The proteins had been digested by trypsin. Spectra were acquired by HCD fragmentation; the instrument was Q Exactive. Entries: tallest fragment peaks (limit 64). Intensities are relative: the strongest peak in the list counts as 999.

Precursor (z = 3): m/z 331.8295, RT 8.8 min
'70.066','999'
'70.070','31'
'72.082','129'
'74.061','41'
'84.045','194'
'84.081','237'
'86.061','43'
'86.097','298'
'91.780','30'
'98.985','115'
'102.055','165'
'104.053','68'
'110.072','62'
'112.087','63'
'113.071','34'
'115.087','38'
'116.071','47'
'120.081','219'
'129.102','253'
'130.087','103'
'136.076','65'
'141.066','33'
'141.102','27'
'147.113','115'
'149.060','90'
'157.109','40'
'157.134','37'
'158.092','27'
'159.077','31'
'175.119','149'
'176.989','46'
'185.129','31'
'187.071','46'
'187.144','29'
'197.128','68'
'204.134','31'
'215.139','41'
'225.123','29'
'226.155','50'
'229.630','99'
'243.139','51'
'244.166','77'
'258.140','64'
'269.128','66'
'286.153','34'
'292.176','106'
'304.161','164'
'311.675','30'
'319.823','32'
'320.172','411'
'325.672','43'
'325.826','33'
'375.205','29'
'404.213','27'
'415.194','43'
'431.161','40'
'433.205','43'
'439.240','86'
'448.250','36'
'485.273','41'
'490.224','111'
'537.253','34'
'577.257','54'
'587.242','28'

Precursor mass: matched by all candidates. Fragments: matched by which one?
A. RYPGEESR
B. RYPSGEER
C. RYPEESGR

B, RYPSGEER. Matched ions (b and y): 3 for A, 6 for B and 3 for C.

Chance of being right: 99%
Annotation:
175.119	y1
304.161	y2
433.205	y3
490.224	y4
577.257	y5
320.172	b2
157.109	y1-H2O
158.092	y1-NH3
286.153	y2-H2O
415.194	y3-H2O
292.176	a2
325.826	precursor-H2O^3
70.066	immonium P
84.045	immonium E-H2O
102.055	immonium E
112.087	immonium R-NH3
136.076	immonium Y